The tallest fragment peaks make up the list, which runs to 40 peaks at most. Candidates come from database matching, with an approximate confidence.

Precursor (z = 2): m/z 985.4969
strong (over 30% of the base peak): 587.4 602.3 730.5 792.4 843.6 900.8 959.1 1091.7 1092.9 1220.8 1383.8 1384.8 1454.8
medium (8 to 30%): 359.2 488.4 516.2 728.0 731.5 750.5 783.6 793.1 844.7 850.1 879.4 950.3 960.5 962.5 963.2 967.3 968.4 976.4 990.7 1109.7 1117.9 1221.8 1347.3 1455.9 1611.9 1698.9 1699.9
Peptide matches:
1) [+57.0215]-ITDEAYETFLKNEIAR [strong]
PTMs: carbamidomethylation on the N-terminus
Elemental formula: C87H136N22O30
Matched intensity: 87%
Bond coverage: 13 of 15
From protein: 5-methyltetrahydropteroyltriglutamate--homocysteine methyltransferase (metE, A6QE38)
Residues: 441-456
Taxon: Staphylococcus aureus
Neutral mass: 1968.979 Da
Order taken from the database: I14-R16
Fragment annotation: y4+ 488.4; y5+ +N 602.3; y6+ +K 730.5; y7+ +L 843.6; y8+ +F 990.7; y9+ +T 1091.7; y10+ +E 1220.8; y11+ +Y 1383.8; y12+ +A 1454.8; y12++ 728.0; y13++ +E 792.4; y14+ +D 1698.9; y14++ 850.1; y15++ +T 900.8; b4+ 516.2; b5+ +A 587.4; b6+ +Y 750.5; b7+ +E 879.4; b13+ 1611.9; y13-H2O++ 783.6; b8-H2O+ 962.5; b9-H2O+ 1109.7; a3+ or y3+ 359.2; parent-H2O++ 976.4; y6+ isotope 731.5; y7+ isotope 844.7; y9+ isotope 1092.9; y10+ isotope 1221.8; y11+ isotope 1384.8; y12+ isotope 1455.9; y14+ isotope 1699.9

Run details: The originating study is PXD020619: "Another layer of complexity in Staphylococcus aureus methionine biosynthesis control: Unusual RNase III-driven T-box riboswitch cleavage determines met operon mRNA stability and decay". The material is from Staphylococcus aureus subsp. aureus str. Newman. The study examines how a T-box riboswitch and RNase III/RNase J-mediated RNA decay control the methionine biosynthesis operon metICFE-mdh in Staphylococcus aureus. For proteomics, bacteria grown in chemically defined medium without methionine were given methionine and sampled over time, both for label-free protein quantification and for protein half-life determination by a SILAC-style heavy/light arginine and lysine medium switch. Sample conditions: strain: Newman; material: cells; medium: chemically defined medium without methionine; treatment: methionine addition after methionine deprivation; dose: 10 mM methionine; time: 240 min after methionine addition; method: Orbitrap Elite, label-free. The enzyme used for digestion was trypsin. The fragmentation method was CID. Fragments were measured at unit resolution, so match them within 0.5 m/z.